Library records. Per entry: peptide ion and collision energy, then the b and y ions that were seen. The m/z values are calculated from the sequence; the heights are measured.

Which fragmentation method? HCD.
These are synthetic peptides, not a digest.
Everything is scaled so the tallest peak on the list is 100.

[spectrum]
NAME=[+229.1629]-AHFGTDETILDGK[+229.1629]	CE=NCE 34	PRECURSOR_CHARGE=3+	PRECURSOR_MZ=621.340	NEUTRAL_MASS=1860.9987
peak;mass/charge;abundance;Annotation
1;293.1710;3.39;b3(2+)
2;301.2073;3.39;b1
3;321.6817;8.47;b4(2+)
4;372.2055;6.78;b5(2+)
5;376.2757;8.47;y1
6;429.7190;74.56;b6(2+)
7;433.2972;86.43;y2
8;438.2662;25.42;b2
9;494.2403;61.04;b7(2+)
10;544.7642;72.90;b8(2+)
11;548.3242;100.00;y3
12;585.3347;8.47;b3
13;601.3062;5.08;b9(2+)
14;642.3561;5.08;b4
15;661.4082;76.27;y4
16;743.4038;3.39;b5
17;774.4922;11.87;y5
18;858.4307;5.08;b6
19;875.5400;5.08;y6
20;987.4733;5.08;b7
21;1088.5210;5.08;b8

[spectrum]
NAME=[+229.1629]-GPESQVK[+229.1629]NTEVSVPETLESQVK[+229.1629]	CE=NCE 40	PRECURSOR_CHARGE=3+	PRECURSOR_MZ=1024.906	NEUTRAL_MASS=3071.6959
peak;mass/charge;abundance;Annotation
1;287.1917;22.00;b1
2;376.2757;81.98;y1
3;475.3441;37.99;y2
4;513.2870;25.00;b3
5;592.8556;17.00;b7(2+)
6;600.3190;11.00;b4
7;603.4027;16.00;y3
8;649.8771;21.00;b8(2+)
9;690.4348;41.99;y4
10;700.4009;26.00;b9(2+)
11;728.3776;29.00;b5
12;764.9222;100.00;b10(2+)
13;814.4564;38.99;b11(2+)
14;819.4774;22.00;y5
15;827.4460;23.00;b6
16;857.9724;58.01;b12(2+)
17;907.5067;17.00;b13(2+)
18;932.5614;13.00;y6
19;1033.6091;16.00;y7
20;1162.6517;8.00;y8
21;1259.7045;62.01;y9

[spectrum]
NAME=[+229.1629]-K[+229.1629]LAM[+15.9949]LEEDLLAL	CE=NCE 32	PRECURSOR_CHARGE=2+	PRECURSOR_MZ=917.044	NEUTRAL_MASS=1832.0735
peak;mass/charge;abundance;Annotation
1;132.1019;1.00;y1
2;203.1390;3.00;y2
3;316.2231;1.00;y3
4;580.8593;8.00;b6(2+)
5;587.4281;3.00;b1
6;645.3806;7.00;b7(2+)
7;700.5121;2.00;b2
8;702.8941;100.00;b8(2+)
9;759.4361;58.98;b9(2+)
10;771.5493;2.00;b3
11;815.9781;18.99;b10(2+)
12;851.4967;6.00;b11(2+)
13;1404.7809;1.00;b8